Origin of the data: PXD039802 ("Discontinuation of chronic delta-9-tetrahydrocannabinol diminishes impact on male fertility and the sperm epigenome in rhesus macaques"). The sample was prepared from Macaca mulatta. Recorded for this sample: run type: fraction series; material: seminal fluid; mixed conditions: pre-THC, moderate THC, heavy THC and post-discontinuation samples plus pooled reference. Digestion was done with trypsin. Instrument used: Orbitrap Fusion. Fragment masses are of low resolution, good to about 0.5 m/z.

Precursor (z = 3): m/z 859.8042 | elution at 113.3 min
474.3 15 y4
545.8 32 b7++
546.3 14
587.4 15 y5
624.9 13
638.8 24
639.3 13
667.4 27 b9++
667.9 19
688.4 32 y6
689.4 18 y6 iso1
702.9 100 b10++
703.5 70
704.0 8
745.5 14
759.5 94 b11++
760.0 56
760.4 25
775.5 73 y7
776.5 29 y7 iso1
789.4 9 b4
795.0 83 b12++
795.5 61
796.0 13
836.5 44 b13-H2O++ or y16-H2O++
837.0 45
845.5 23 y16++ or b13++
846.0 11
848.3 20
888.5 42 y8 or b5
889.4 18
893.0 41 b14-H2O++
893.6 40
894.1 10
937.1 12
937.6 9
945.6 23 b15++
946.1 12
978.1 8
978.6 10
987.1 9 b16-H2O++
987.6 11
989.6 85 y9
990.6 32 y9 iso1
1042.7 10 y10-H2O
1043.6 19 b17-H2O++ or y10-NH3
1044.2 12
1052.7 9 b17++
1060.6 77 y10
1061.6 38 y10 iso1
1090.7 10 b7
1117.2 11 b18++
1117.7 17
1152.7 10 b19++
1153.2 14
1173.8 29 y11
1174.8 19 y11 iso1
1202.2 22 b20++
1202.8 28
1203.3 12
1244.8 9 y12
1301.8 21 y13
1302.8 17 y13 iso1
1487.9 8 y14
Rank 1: [TMTpro]-FVTHVSDWGALATISTLEAVR
ID confidence: confident
Formula: C111[13C]7H186N28[15N]2O34; Monoisotopic mass: 2576.3923 Da; Explained intensity: 65%; Backbone bonds with an ion: 14 of 20; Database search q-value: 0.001; Protein: Protein CREG1 (CREG1, H9EWY6); Residues: 61-81; Residues whose order the peaks leave open: F1-H4, V5-D7, T13-I14